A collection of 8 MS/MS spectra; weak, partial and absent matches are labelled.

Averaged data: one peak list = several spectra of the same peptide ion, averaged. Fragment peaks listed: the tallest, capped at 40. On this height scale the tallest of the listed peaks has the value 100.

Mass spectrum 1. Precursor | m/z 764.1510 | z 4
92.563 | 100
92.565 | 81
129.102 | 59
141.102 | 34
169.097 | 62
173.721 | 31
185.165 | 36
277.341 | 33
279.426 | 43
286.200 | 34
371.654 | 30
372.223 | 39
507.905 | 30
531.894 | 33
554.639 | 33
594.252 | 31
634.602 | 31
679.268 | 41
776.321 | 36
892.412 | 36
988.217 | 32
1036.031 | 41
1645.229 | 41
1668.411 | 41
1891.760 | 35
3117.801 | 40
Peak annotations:
| m/z | ion |
|---|---|
| 594.25 | y_5 |
| 892.41 | y_8 |
| 372.22 | b_3 |
| 129.10 | y_1-18 |
| 776.32 | y_7-17 |
Ranked matches: {"KDKPEDAVLDVQGIATVTPAIVQACTQDK": "60%"}

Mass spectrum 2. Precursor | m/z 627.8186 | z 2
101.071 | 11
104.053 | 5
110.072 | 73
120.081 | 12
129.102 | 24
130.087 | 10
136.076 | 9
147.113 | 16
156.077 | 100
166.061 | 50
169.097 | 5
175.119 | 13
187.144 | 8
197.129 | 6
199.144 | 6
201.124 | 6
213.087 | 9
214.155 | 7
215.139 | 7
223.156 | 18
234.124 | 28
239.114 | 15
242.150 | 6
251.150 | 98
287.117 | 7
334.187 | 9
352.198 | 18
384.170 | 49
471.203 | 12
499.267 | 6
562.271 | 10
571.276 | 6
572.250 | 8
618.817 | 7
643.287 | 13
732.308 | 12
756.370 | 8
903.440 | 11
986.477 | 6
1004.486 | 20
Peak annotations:
| m/z | ion |
|---|---|
| 156.08 | y_1 |
| 287.12 | y_2 |
| 384.17 | y_3 |
| 471.20 | y_4 |
| 572.25 | y_5 |
| 643.29 | y_6 |
| 756.37 | y_7 |
| 903.44 | y_8 |
| 1004.49 | y_9 |
| 571.28 | y_10^2 |
| 251.15 | b_2 |
| 352.20 | b_3 |
| 499.27 | b_4 |
| 986.48 | y_9-18 |
| 562.27 | y_10-18^2 |
| 334.19 | b_3-18 |
| 223.16 | a_2 |
| 618.82 | prec-18^2 |
| 239.11 | int HT |
| 104.05 | imm M |
| 110.07 | imm H |
| 120.08 | imm F |
Ranked matches: {"IHTFIATSPMH": "99%"}

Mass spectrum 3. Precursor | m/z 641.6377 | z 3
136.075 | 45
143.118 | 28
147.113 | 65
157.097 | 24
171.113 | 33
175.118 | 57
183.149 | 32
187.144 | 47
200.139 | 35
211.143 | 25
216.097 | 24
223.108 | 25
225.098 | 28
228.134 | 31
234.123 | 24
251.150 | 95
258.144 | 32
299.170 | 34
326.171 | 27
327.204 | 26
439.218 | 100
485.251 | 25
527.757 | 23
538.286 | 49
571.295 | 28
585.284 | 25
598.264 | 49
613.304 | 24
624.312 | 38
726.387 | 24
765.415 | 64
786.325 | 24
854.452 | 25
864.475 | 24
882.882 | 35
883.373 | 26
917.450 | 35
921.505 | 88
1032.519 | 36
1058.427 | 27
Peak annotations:
| m/z | ion |
|---|---|
| 147.11 | y_1 |
| 439.22 | y_3 |
| 538.29 | y_4 |
| 765.42 | y_6 |
| 864.48 | y_7 |
| 921.51 | y_8 |
| 251.15 | b_2 |
| 598.26 | b_5 |
| 786.33 | b_7 |
| 258.14 | y_2-18 |
| 157.10 | int GV |
| 200.14 | int NL-28 |
| 225.10 | int HS |
| 228.13 | int NL |
| 327.20 | int VNL |
| 136.08 | imm Y |
Ranked matches: {"IHSEMMGSQ(deam)GVNLVYEK": "85%", "IHSEMMGSQGVN(deam)LVYEK": "15%"}

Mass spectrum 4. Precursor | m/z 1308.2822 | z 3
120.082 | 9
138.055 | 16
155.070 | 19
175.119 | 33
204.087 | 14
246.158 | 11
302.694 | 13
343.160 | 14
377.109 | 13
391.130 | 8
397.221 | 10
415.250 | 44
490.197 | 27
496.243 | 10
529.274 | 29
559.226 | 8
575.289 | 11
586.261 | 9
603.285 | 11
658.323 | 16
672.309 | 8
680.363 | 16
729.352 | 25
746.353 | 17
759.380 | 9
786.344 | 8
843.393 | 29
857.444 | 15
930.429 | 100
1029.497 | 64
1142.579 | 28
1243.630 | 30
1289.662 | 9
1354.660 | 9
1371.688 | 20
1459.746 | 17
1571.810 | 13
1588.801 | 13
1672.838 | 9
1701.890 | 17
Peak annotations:
| m/z | ion |
|---|---|
| 175.12 | y_1 |
| 246.16 | y_2 |
| 529.27 | y_5 |
| 658.32 | y_6 |
| 729.35 | y_7 |
| 843.39 | y_8 |
| 930.43 | y_9 |
| 1029.50 | y_10 |
| 1142.58 | y_11 |
| 1243.63 | y_12 |
| 1371.69 | y_13 |
| 1571.81 | y_15 |
| 1672.84 | y_16 |
| 343.16 | b_3 |
| 490.20 | b_4 |
| 603.29 | b_5 |
| 397.22 | y_4-17 |
| 1354.66 | y_13-17 |
| 586.26 | b_5-17 |
| 672.31 | b_6-18 |
| 575.29 | a_5 |
| 377.11 | int DNM(ox) |
| 391.13 | int M(ox)QD |
| 120.08 | imm F |
Ranked matches: {"IDNM(ox)LSTSTSSLATQM(ox)QDFFTSLQTLVSNAEDPAAR": "90%"}

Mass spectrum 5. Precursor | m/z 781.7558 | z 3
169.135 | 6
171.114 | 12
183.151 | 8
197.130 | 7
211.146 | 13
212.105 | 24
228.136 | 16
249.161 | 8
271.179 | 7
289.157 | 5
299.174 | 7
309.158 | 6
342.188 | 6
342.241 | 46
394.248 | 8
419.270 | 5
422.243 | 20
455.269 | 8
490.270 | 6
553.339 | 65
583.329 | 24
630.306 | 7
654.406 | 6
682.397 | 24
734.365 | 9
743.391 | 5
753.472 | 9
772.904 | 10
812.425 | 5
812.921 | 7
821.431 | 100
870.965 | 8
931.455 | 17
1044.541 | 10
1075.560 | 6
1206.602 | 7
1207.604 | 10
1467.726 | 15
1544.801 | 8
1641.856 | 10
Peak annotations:
| m/z | ion |
|---|---|
| 1075.56 | y_10 |
| 1206.60 | y_11 |
| 1544.80 | y_14 |
| 772.90 | y_14^2 |
| 1641.86 | y_15 |
| 821.43 | y_15^2 |
| 870.97 | y_16^2 |
| 171.11 | b_2 |
| 812.43 | y_15-18^2 |
| 812.92 | y_15-17^2 |
| 299.17 | int ANL |
| 422.24 | int VPPQ |
Ranked matches: {"IGYIGVVPPQIMGWDKANLSGK": "90%"}

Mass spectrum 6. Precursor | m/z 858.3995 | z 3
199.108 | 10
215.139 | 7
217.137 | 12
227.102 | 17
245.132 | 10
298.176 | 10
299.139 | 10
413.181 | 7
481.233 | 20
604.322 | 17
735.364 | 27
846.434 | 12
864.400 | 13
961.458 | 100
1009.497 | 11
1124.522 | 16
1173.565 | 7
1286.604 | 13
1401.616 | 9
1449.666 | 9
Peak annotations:
| m/z | ion |
|---|---|
| 604.32 | y_5 |
| 735.36 | y_6 |
| 864.40 | y_7 |
| 961.46 | y_8 |
| 481.23 | y_8^2 |
| 1124.52 | y_9 |
| 1401.62 | y_12 |
| 846.43 | b_7 |
| 1009.50 | b_8 |
| 1286.60 | b_11 |
| 1449.67 | b_12 |
| 199.11 | int PE-28 |
| 217.14 | int ML-28 |
| 227.10 | int PE |
| 245.13 | int ML |
Ranked matches: {"KENIDFVYYGGYYPEMGQMLR": "90%"}

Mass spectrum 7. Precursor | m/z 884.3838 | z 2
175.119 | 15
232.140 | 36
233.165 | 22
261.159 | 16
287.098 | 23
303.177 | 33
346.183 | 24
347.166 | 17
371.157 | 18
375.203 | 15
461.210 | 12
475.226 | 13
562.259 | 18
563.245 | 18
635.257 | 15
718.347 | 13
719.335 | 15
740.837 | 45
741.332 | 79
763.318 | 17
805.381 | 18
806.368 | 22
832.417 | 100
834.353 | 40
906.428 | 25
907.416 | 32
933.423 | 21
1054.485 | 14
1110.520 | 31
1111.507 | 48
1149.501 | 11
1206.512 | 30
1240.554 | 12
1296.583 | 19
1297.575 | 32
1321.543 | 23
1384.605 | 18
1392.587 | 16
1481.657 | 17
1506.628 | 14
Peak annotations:
| m/z | ion |
|---|---|
| 175.12 | y_1 |
| 303.18 | y_3 |
| 475.23 | y_5 |
| 635.26 | y_6 |
| 763.32 | y_7 |
| 834.35 | y_8 |
| 933.42 | y_9 |
| 1149.50 | y_11 |
| 1206.51 | y_12 |
| 1321.54 | y_13 |
| 1392.59 | y_14 |
| 261.16 | b_2 |
| 562.26 | b_5 |
| 233.17 | a_2 |
Ranked matches: {"IFN(deam)ADGSEVAQC(cam)GN(deam)GAR": "99%"}

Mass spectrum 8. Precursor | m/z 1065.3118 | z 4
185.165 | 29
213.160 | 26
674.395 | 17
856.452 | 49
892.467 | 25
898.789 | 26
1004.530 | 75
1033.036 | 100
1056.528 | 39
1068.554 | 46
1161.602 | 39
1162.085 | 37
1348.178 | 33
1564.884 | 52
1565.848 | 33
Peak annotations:
| m/z | ion |
|---|---|
| 674.40 | y_6 |
| 856.45 | y_17^2 |
| 1004.53 | y_21^2 |
| 1033.04 | y_22^2 |
| 1068.55 | y_23^2 |
| 1161.60 | y_24^2 |
| 898.79 | y_27^3 |
| 213.16 | b_2 |
| 1564.88 | b_16 |
| 185.17 | a_2 |
| 1162.09 | y_24^2 isotope |
Ranked matches: {"IVIDSGVDSGRPIGVVPFQWAGPGAAPEDIGGIVAADLRNSGK": "60%"}

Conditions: The specimen is from Escherichia coli. Fragmentation by HCD.